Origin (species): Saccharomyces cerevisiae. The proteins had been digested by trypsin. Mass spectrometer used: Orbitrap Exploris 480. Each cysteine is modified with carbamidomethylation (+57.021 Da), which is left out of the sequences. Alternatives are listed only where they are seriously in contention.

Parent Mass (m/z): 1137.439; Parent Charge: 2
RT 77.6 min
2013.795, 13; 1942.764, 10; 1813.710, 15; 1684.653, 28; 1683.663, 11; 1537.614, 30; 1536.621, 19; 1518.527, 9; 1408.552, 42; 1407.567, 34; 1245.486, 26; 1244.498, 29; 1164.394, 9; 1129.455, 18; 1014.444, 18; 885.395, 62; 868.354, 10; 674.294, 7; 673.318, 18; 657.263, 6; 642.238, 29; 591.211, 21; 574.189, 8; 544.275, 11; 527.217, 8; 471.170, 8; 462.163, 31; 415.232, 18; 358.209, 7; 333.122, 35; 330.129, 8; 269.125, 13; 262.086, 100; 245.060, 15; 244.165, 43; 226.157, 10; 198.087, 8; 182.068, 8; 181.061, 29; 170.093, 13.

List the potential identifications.
NM[+15.9949]AEEFEYDDEPDEQ[+0.9840]GNPK
Assignment confidence: 0.99
Next best: none

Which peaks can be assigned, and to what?
198.087 b2-CH4SO, 226.157 y2-H2O, 244.165 y2, 245.060 b2-NH3, 262.086 b2, 269.125 b3-CH4SO, 330.129 internal AEE, 333.122 b3, 358.209 y3, 415.232 y4, 462.163 b4, 471.170 internal EPDE, 544.275 y5, 574.189 b5-NH3, 591.211 b5, 642.238 internal PDEQ[+0.9840]GN, 673.318 y6, 868.354 y8-NH3, 885.395 y8, 1014.444 y9, 1129.455 y10, 1244.498 y11, 1407.567 y12, 1536.621 y13, 1537.614 y13 isotope, 1683.663 y14

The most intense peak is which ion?
That peak, m/z 262.086, is b2: the first 2 residues (NM), charge 1+.

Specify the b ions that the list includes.
b2, b3, b4 and b5.